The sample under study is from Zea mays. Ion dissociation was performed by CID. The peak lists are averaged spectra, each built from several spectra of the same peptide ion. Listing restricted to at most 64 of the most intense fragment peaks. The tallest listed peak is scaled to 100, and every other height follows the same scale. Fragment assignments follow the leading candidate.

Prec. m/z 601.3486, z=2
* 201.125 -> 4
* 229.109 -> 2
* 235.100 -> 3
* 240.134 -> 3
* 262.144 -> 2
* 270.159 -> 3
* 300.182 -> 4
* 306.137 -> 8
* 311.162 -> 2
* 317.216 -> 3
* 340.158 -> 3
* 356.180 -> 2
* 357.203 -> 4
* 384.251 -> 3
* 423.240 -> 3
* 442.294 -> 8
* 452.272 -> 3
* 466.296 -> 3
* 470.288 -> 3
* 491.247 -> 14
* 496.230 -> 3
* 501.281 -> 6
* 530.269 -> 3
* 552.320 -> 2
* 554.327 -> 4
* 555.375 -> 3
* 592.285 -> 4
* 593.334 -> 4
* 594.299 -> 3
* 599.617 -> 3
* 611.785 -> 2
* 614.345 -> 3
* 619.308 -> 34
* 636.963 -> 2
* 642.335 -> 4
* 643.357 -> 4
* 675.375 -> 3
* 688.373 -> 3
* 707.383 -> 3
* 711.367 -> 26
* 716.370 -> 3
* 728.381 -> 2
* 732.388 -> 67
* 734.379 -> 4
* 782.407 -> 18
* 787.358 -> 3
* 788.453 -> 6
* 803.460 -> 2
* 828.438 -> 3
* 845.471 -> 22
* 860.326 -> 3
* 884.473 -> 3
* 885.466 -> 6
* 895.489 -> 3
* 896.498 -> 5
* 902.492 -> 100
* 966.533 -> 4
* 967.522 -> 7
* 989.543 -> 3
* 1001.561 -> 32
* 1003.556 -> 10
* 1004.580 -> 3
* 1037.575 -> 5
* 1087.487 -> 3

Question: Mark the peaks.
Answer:
ion	m/z
b2+	201.125
y2+	262.144
b3+	300.182
b4+	357.203
y7++	423.240
a5+	442.294
b5-H2O+	452.272
b5+	470.288
y4+	491.247
y9++	501.281
y5+	619.308
y6+	732.388
y7-NH3+	828.438
y7+	845.471
y8-H2O+	884.473
y8-NH3+	885.466
y8+	902.492
y9+	1001.561

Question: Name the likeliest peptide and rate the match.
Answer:
1) SLVGLLQQTSR [firm]

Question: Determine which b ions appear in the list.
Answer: b2, b3, b4 and b5.

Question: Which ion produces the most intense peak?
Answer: mz=902.492; ion=y8+; description=the last 8 residues (GLLQQTSR), charge 1+